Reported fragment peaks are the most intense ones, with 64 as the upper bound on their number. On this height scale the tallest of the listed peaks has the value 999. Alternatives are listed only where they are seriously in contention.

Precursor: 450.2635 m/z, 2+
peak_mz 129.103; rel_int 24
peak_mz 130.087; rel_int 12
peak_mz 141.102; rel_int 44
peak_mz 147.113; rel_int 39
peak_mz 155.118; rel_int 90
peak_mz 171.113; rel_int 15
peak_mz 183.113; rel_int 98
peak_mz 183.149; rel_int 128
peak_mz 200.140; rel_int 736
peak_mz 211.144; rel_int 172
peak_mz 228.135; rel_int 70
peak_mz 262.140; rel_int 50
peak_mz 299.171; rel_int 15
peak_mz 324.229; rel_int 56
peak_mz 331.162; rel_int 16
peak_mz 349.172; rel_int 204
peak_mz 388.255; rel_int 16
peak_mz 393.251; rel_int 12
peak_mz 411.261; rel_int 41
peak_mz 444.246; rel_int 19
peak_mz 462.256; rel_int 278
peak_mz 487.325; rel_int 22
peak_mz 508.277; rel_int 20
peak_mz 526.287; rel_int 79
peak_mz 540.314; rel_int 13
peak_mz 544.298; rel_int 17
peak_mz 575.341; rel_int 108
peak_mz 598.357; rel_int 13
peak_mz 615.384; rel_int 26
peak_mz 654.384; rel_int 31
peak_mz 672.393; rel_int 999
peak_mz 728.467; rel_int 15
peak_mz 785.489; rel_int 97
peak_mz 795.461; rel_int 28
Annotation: [(147.113, "y(1) +K"), (262.140, "y(2) +D"), (349.172, "y(3) +S"), (462.256, "y(4) +I"), (575.341, "y(5) +I"), (672.393, "y(6) +P"), (228.135, "b(2) +NI"), (129.103, "y(1)-H2O"), (130.087, "y(1)-NH3"), (331.162, "y(3)-H2O"), (444.246, "y(4)-H2O"), (654.384, "y(6)-H2O"), (200.140, "a(2)"), (183.149, "int IP-CO"), (211.144, "int IP"), (324.229, "int IPI"), (411.261, "int PIIS"), (526.287, "int PIISD")]
Assignment: NIPIISDK
Estimated confidence: 70%
Close rivals: NIPLISDK (confidence 30%)
The sequence fits with Ile and with Leu.
Precursor neutral mass: 898.512 Da

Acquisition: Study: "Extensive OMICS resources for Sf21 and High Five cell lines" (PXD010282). Species in the dataset: Spodoptera frugiperda and Trichoplusia ni. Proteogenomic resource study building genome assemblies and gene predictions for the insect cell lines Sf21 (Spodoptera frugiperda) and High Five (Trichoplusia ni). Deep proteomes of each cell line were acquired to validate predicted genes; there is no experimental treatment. The peptides result from digestion with trypsin. Where isotope peaks gave a fragment's charge, it was converted to its singly charged m/z.